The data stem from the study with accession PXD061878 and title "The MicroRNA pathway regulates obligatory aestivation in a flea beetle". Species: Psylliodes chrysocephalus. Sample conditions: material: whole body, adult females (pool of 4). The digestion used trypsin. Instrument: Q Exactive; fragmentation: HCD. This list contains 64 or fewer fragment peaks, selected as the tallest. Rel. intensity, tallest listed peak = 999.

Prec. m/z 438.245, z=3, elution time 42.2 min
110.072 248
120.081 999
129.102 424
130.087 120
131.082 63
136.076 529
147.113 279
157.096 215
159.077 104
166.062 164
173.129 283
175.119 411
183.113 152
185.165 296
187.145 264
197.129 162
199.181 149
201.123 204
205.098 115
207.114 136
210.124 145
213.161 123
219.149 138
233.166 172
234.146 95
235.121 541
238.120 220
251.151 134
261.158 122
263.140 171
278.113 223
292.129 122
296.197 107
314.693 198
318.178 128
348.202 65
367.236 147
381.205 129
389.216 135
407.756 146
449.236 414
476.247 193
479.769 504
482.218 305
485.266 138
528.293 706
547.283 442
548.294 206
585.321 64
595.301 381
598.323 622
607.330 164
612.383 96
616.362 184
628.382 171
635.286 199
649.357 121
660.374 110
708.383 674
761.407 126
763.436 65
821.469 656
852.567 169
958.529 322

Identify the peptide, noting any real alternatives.
VGTPHLLIC[Carbamidomethyl]FR, almost certain, 99%

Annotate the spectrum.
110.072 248 immonium H
120.081 999 immonium F
129.102 424 a2
130.087 120 ?
131.082 63 internal GT-CO
136.076 529 ?
147.113 279 ?
157.096 215 b2
159.077 104 internal GT
166.062 164 ?
173.129 283 ?
175.119 411 y1
183.113 152 ?
185.165 296 ?
187.145 264 ?
197.129 162 ?
199.181 149 ?
201.123 204 ?
205.098 115 ?
207.114 136 ?
210.124 145 ?
213.161 123 ?
219.149 138 ?
233.166 172 ?
234.146 95 ?
235.121 541 internal PH
238.120 220 ?
251.151 134 internal HL
261.158 122 ?
263.140 171 ?
278.113 223 ?
292.129 122 ?
296.197 107 ?
314.693 198 ?
318.178 128 ?
348.202 65 internal PHL
367.236 147 ?
381.205 129 ?
389.216 135 ?
407.756 146 ?
449.236 414 ?
476.247 193 ?
479.769 504 y7²⁺
482.218 305 y3
485.266 138 ?
528.293 706 y8²⁺
547.283 442 ?
548.294 206 ?
585.321 64 ?
595.301 381 y4
598.323 622 y10-H2O²⁺
607.330 164 y10²⁺
612.383 96 ?
616.362 184 ?
628.382 171 ?
635.286 199 ?
649.357 121 ?
660.374 110 ?
708.383 674 y5
761.407 126 ?
763.436 65 ?
821.469 656 y6
852.567 169 ?
958.529 322 y7
Probable second peptide in the scan: EVYNFLASAGNK [z=3] - y1 147.113, y3 318.178, y4 389.216, y5 476.247, y6 547.283